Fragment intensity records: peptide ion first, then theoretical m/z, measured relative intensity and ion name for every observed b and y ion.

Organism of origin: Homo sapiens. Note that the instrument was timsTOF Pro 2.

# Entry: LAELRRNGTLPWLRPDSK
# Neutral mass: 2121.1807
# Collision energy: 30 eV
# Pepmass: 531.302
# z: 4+
Product m/z,RelativeIntensity,annotation
234.145,100,y2+
292.182,50,b5++
370.232,45,b6++
427.254,31,b7++
427.255,33,b4+
446.225,34,y4+
451.248,35,y7++
499.775,65,y8++
506.288,53,b9++
556.317,53,y9++
562.830,93,b10++
583.356,21,b5+
602.326,21,y5+
611.357,34,b11++
704.396,58,b12++
715.410,23,y6+
760.938,44,b13++
901.489,44,y7+
998.542,36,y8+

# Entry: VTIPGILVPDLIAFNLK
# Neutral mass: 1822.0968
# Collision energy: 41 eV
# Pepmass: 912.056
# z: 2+
Product m/z,RelativeIntensity,annotation
260.197,23,y2+
374.240,21,y3+
468.282,30,b5+
521.308,32,y4+
581.366,24,b6+
592.345,37,y5+
694.450,30,b7+
705.429,17,y6+
793.518,54,b8+
818.513,16,y7+
1005.598,33,b10+
1030.593,100,y9+
1129.662,21,y10+
1242.746,17,y11+
1302.803,8,b13+
1355.830,18,y12+
1412.851,31,y13+
1509.904,21,y14+

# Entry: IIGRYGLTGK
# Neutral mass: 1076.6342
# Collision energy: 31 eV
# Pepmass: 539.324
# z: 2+
Product m/z,RelativeIntensity,annotation
204.134,43,y2+
227.175,51,b2+
305.182,55,y3+
418.266,38,y4+
440.298,40,b4+
475.287,46,y5+
638.351,30,y6+
660.383,27,b6+
773.467,32,b7+
794.452,45,y7+
851.473,64,y8+
874.515,83,b8+
931.536,40,b9+
964.557,100,y9+